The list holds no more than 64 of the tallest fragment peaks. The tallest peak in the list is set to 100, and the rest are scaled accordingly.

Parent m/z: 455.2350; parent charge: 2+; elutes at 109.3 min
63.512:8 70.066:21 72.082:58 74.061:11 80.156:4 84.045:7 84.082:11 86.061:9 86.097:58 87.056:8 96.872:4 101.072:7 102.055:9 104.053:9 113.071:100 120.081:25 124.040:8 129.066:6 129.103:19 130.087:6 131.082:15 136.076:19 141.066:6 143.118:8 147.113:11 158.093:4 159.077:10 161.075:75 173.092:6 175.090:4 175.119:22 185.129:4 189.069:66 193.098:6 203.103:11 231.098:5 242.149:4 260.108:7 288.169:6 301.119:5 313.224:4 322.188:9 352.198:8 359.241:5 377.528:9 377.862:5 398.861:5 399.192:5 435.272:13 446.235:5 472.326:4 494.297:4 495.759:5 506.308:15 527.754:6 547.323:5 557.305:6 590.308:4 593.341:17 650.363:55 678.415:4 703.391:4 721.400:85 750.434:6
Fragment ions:
86.097: imm L/I
101.072: int AG-CO
104.053: imm M
120.081: imm F
129.066: int AG
131.082: int SA-CO
141.066: int SA-H2O
158.093: y1-NH3
159.077: int SA
161.075: a2
175.119: y1
185.129: int AI
189.069: b2
260.108: b3
288.169: y5-H2O 2+
322.188: y2
352.198: y7-H2O 2+
435.272: y3
506.308: y4
593.341: y5
650.363: y6
703.391: y7-H2O
721.400: y7
Rank 1: GMAGSAIFR (confidence 0.99)
Chemical formula: C39H64N12O11S; Intensity explained: 54%; Bond coverage: 7 of 8; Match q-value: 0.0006

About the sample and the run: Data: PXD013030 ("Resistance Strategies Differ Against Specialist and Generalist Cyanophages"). enzyme=trypsin. MS/MS on Q Exactive, fragmentation by HCD.